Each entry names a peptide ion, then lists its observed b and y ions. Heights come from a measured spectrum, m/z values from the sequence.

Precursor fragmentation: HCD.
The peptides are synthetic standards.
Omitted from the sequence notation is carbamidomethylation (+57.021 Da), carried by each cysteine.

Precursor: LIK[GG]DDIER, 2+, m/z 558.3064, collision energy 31
175.119	8 "y1"
227.175	10 "b2"
304.162	3 "y2"
417.246	9 "y3"
445.222	21 "y6^2+"
469.313	7 "b3"
501.764	27 "y7^2+"
532.273	14 "y4"
647.299	46 "y5"
889.437	100 "y6"
1002.521	11 "y7"

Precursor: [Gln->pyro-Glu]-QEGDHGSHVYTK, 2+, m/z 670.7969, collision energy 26
147.113	26 "y1"
241.082	3 "b2"
248.160	65 "y2"
298.103	6 "b3"
411.224	68 "y3"
416.154	15 "b8^2+"
464.735	100 "y8^2+"
465.689	25 "b9^2+"
510.292	18 "y4"
547.220	31 "b10^2+"
550.189	35 "b5"
550.760	19 "y10^2+"
597.744	36 "b11^2+"
607.211	9 "b6"
647.351	10 "y5"
694.243	10 "b7"
734.383	13 "y6"
791.405	45 "y7"
831.302	37 "b8"
928.464	5 "y8"
930.370	48 "b9"
1093.433	46 "b10"
1194.481	12 "b11"

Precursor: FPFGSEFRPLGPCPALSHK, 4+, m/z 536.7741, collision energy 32
147.113	7 "y1"
245.128	14 "b2"
284.172	8 "y2"
326.692	20 "y6^2+"
371.204	11 "y3"
392.197	3 "b3"
449.218	2 "b4"
455.234	3 "y8^2+"
484.288	15 "y4"
484.735	6 "b8^2+"
536.949	3 "y14^3+"
555.325	13 "y5"
589.803	8 "b10^2+"
618.314	100 "b11^2+"
652.378	78 "y6"
665.293	2 "b6"
666.661	3 "b18^3+"
666.840	6 "b12^2+"
740.398	5 "y13^2+"
746.856	11 "b13^2+"
795.382	3 "b14^2+"
804.919	2 "y14^2+"
812.408	4 "y7"
848.435	3 "y15^2+"
876.946	9 "y16^2+"
950.480	2 "y17^2+"
968.462	2 "b8"
1235.621	2 "b11"

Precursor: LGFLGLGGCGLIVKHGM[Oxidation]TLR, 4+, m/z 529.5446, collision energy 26
171.113	14 "b2"
175.119	4 "y1"
288.203	3 "y2"
318.181	31 "b3"
431.265	4 "b4"
479.269	5 "y8^2+"
486.595	3 "y13^3+"
488.287	10 "b5"
505.603	30 "y14^3+"
535.811	16 "y9^2+"
543.297	22 "y15^3+"
562.304	73 "y16^3+"
592.353	5 "y10^2+"
599.999	35 "y17^3+"
620.863	21 "y11^2+"
649.022	4 "y18^3+"
668.029	13 "y19^3+"
700.879	6 "y12^2+"
729.389	22 "y13^2+"
757.900	100 "y14^2+"
814.442	10 "y15^2+"
842.953	39 "y16^2+"
899.495	4 "y17^2+"

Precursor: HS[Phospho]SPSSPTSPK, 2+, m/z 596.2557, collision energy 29
147.113	8 "y1"
244.166	100 "y2"
305.065	54 "b2"
331.198	25 "y3"
392.097	11 "b3"
529.298	32 "y5"
616.330	7 "y6"
663.213	8 "b6"
703.362	6 "y7"
800.415	65 "y8"
887.447	70 "y9"
948.346	13 "b9"
1054.445	46 "y10"

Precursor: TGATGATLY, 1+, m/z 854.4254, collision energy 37
159.076	59 "b2"
182.081	5 "y1"
230.114	100 "b3"
295.165	6 "y2"
331.161	29 "b4"
388.183	14 "b5"
459.220	11 "b6"
560.267	2 "b7"

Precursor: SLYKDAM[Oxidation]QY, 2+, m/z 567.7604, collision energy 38
182.081	96 "y1"
201.123	100 "b2"
310.140	23 "y2"
339.676	1 "b6^2+"
364.187	13 "b3"
413.194	1 "b7^2+"
457.175	14 "y3"
492.282	3 "b4"
528.212	4 "y4"
607.309	30 "b5"
678.346	56 "b6"
771.334	20 "y6"
825.381	18 "b7"
934.398	23 "y7"
953.440	3 "b8"

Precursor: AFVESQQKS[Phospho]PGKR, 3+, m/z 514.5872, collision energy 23
175.119	2 "y1"
219.113	26 "b2"
229.148	3 "y4^2+"
318.181	5 "b3"
447.224	2 "b4"
457.288	3 "y4"
548.269	12 "y9^2+"
612.790	31 "y10^2+"
662.314	100 "b6"
735.859	7 "y12^2+"

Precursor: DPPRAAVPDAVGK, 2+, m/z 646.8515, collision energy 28
204.134	5 "y2"
374.240	2 "y4"
586.320	2 "y6"
589.338	100 "y12^2+"
707.383	1 "b7"
804.436	2 "b8"
1089.569	1 "b11"